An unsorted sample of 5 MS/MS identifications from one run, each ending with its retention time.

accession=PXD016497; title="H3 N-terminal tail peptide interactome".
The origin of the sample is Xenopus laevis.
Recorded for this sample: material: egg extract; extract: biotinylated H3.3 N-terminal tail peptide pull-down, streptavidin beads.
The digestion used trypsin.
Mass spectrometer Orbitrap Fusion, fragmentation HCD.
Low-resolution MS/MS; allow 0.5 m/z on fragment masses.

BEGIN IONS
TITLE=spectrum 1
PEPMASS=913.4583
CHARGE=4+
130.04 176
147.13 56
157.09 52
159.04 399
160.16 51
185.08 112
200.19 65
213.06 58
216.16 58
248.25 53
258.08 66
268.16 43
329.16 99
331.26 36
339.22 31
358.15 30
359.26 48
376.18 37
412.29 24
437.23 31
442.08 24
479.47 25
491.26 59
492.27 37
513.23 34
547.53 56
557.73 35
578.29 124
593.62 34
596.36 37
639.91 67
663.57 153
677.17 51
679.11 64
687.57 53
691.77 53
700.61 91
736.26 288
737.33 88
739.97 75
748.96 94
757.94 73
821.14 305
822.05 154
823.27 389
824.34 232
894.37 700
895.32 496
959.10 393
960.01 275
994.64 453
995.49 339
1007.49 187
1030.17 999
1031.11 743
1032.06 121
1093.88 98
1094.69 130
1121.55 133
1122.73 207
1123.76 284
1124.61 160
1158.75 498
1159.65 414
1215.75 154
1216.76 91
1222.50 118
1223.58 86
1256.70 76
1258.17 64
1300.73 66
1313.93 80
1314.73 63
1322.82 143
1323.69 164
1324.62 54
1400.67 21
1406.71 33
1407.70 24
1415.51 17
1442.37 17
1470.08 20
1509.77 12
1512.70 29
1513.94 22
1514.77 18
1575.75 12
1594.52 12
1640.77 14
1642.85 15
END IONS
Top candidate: LVEFLSRHDNSTLQFEAAWALTNIASGTSDQTK
Chance of being right: 99%
Alternatives: nothing close
Marked peaks: 130.04 y(1)-NH3, 147.13 y(1), 159.04 imm. W, 185.08 a(2), 213.06 b(2), 248.25 y(2), 358.15 y(3)-H2O, 376.18 y(3), 412.29 y(8) 2+, 491.26 y(4), 578.29 y(5), 663.57 b(17) 3+, 679.11 y(6), 700.61 b(12) 2+, 736.26 y(7), 737.33 y(7) 13C, 821.14 b(14) 2+, 823.27 y(8), 824.34 y(8) 13C, 894.37 y(9), 895.32 y(9) 13C, 959.10 b(16) 2+, 994.64 b(17) 2+, 1007.49 y(10), 1030.17 b(18) 2+, 1121.55 y(11), 1158.75 b(20) 2+, 1222.50 y(12), 1223.58 y(12) 13C, 1256.70 b(22)-H2O 2+, 1322.82 b(23) 2+, 1406.71 y(14), 1407.70 y(14) 13C, 1512.70 b(13), 1640.77 b(14)
Eluted at 96.5 min

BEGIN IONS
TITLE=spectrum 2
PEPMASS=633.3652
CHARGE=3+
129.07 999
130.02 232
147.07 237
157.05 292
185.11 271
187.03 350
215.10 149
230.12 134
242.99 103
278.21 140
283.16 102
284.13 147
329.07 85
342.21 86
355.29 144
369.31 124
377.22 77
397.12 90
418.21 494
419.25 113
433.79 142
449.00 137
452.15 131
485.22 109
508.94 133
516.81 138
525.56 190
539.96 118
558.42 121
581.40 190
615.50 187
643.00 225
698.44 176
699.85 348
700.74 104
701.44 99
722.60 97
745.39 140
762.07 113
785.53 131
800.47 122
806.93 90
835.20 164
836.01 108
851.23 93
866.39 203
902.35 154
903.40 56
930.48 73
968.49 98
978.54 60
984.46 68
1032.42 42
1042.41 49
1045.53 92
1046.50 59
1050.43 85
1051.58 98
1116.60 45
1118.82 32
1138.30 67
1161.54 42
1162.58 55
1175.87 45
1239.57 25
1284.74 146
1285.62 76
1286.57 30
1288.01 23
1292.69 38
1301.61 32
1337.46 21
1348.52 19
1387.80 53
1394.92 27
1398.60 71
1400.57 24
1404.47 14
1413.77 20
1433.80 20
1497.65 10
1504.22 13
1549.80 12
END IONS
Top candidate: KTVGVEPAADGKGVIVVMK
Chance of being right: 99%
Alternatives: nothing close
Marked peaks: 129.07 y(1)-H2O, 147.07 y(1), 230.12 b(2), 242.99 b(5) 2+, 278.21 y(2), 329.07 b(3), 377.22 y(3), 418.21 b(9)-H2O 2+, 485.22 b(5), 643.00 y(13) 2+, 698.44 y(14)-H2O 2+, 745.39 y(7), 785.53 y(16) 2+, 835.20 y(17) 2+, 930.48 y(9), 968.49 b(10), 1045.53 y(10), 1046.50 y(10) 13C, 1116.60 y(11), 1284.74 y(13), 1285.62 y(13) 13C, 1292.69 b(14)-NH3, 1413.77 y(14)
Eluted at 37.2 min

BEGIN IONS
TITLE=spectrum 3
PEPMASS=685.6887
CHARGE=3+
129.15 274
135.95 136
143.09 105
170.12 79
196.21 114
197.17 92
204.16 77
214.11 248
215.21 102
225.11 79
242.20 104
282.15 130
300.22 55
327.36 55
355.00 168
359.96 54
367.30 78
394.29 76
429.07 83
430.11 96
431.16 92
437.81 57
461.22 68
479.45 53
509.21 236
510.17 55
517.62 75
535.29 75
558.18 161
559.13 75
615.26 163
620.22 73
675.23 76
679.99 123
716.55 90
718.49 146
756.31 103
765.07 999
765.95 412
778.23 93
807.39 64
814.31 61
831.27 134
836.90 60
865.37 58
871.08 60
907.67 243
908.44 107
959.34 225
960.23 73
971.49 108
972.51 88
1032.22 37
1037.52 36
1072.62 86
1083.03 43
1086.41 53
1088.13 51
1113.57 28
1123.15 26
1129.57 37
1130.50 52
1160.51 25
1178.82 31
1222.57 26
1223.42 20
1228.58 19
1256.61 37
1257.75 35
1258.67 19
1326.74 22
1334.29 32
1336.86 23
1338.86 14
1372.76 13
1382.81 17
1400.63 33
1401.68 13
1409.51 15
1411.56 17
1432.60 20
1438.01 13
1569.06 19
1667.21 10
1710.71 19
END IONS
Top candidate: QIGIDPPRGVLMYGPPGCGK
Chance of being right: 99%
Alternatives: nothing close
Marked peaks: 129.15 y(1)-H2O, 135.95 imm. Y, 204.16 y(2), 214.11 a(2), 225.11 b(2)-NH3, 242.20 b(2), 282.15 b(3)-NH3, 394.29 b(4)-H2O, 461.22 y(5), 509.21 b(5)-H2O, 558.18 y(6), 559.13 y(6) 13C, 615.26 y(7), 679.99 precursor-H2O 3+, 716.55 y(14) 2+, 756.31 y(15)-NH3 2+ or y(15)-H2O 2+, 765.07 y(15) 2+, 778.23 y(8), 907.67 y(18) 2+, 1129.57 b(11)-NH3
Eluted at 65.6 min

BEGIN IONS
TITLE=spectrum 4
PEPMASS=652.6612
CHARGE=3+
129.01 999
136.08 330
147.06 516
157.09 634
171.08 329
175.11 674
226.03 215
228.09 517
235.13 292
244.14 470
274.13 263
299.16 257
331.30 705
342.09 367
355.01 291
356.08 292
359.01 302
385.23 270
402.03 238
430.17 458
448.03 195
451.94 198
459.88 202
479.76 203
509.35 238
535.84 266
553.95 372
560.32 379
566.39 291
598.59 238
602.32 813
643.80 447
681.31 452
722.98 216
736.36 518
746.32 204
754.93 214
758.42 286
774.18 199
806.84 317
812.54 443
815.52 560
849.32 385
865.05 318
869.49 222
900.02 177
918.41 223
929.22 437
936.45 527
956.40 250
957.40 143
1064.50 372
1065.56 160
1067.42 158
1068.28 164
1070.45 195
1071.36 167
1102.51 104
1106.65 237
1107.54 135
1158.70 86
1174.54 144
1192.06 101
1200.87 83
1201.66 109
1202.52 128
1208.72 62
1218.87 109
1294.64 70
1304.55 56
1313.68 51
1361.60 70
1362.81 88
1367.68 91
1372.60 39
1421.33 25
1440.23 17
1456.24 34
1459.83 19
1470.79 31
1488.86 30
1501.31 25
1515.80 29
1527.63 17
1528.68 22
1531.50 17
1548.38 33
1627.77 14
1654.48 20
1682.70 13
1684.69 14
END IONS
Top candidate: VGAVNADQHQSLGGQYGVR
Chance of being right: 99%
Alternatives: nothing close
Marked peaks: 129.01 a(2), 136.08 imm. Y, 157.09 b(2), 175.11 y(1), 228.09 b(3), 274.13 y(2), 299.16 a(4), 331.30 y(3), 459.88 y(9)-H2O 2+, 722.98 y(13) 2+ or b(15)-H2O 2+, 736.36 y(7), 758.42 y(14) 2+, 815.52 y(15) 2+, 849.32 y(8), 865.05 y(16) 2+, 918.41 y(9)-H2O, 929.22 y(18) 2+, 936.45 y(9), 1064.50 y(10), 1065.56 y(10) 13C, 1201.66 y(11), 1202.52 b(12)-H2O, 1515.80 y(14), 1682.70 b(17)
Eluted at 16.4 min

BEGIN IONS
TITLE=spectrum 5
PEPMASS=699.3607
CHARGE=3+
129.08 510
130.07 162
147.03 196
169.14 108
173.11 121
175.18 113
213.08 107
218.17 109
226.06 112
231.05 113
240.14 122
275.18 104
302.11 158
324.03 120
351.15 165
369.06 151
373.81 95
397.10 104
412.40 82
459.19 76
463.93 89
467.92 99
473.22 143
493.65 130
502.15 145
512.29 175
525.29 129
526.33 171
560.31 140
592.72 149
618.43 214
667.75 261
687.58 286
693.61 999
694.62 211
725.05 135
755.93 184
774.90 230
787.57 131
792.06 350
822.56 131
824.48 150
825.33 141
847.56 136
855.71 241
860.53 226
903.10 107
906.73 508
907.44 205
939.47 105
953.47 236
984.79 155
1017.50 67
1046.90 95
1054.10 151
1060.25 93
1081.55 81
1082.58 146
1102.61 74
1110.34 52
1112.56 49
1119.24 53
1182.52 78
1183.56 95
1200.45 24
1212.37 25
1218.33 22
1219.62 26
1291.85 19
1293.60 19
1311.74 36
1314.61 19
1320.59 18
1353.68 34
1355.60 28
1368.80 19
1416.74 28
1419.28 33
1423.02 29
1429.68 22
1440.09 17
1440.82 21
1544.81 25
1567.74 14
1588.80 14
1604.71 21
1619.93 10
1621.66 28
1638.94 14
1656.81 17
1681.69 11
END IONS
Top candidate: QGVTEAAEKTKEGVMYVGAK
Chance of being right: 99%
Alternatives: nothing close
Marked peaks: 129.08 y(1)-H2O, 147.03 y(1), 169.14 b(2)-NH3, 218.17 y(2), 275.18 y(3), 693.61 precursor-H2O 3+, 755.93 y(14) 2+, 824.48 y(8), 906.73 y(17) 2+, 953.47 y(9), 984.79 y(19) 2+, 1081.55 y(10), 1182.52 y(11), 1311.74 b(13)-H2O
Eluted at 21.6 min